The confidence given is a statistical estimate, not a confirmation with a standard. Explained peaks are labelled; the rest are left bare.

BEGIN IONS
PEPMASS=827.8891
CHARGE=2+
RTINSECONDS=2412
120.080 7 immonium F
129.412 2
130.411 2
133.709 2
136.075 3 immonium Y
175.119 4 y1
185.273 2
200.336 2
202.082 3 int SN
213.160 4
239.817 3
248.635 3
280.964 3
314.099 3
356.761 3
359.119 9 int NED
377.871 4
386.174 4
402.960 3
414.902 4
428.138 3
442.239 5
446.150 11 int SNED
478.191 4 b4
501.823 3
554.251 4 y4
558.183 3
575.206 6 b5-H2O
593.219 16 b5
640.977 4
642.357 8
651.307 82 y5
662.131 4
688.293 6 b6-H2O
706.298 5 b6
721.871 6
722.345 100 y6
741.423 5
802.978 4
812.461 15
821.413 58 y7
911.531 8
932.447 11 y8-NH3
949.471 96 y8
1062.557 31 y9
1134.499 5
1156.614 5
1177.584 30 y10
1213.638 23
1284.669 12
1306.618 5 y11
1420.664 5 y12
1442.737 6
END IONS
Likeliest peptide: FSNEDIQVAPSYER
How sure: secure
Modifications: none
Theoretical neutral mass: 1653.7635 Da
Precursor mass error: +0.1 ppm
Matched intensity: 75%
Bond coverage: 10 of 13
Precursor neutral mass: 1653.764 Da
Likely interfering peptide: IVGTAGGGMVAVTVTGHK (2+, m/z 827.95): b2 213.160, y4 442.239, y6 642.357, y7 741.423, y8 812.461, y9 911.531, y12 1156.614, y13 1213.638, y14 1284.669, y16 1442.737

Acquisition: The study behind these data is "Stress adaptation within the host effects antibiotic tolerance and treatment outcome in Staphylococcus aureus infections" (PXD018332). The origin of the sample is Staphylococcus aureus. Proteins were subjected to digestion with trypsin. The instrument used was Q Exactive.